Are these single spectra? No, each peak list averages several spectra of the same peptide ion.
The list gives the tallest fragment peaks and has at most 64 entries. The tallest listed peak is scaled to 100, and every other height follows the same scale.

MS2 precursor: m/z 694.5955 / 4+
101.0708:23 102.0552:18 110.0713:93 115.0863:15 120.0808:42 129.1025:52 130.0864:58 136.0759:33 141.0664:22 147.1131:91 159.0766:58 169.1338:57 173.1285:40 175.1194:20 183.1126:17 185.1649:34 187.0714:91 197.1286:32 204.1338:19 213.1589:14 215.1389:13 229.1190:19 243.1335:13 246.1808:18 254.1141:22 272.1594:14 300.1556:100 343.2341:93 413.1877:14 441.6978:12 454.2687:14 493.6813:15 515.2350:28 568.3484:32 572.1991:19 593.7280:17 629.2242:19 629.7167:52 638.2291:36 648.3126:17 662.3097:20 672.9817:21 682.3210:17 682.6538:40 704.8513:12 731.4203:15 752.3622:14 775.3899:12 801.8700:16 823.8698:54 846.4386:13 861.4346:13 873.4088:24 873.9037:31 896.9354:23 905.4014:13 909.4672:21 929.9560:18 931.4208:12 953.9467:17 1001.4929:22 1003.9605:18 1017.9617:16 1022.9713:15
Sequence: GELVTVSETLQQILENHDYPQPVK with a potassium ion in place of a proton (+37.956 Da) (unlocalised), probability 0.90
From protein: 33 kDa chaperonin (hslO, P0A6Y5) | Position in protein: 19-42 | Taxon: Escherichia coli
Interpreted peaks: immonium Q (101.0708), immonium E (102.0552), immonium H (110.0713), y1-H2O (129.1025), y1-NH3 (130.0864), immonium Y (136.0759), y1 (147.1131), a2 (159.0766), PV-CO internal (169.1338), LV-CO internal (185.1649), b2 (187.0714), PV internal (197.1286), LV internal (213.1589), TL internal (215.1389), EL internal (243.1335), y2 (246.1808), a3 (272.1594), b3 (300.1556), y3 (343.2341), y4-NH3 (454.2687), y5 (568.3484), y6 (731.4203), y7 (846.4386), y14++ (873.9037), b18++ (1022.9713)

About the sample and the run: Organism of origin: Escherichia coli. Method used for fragmentation: HCD.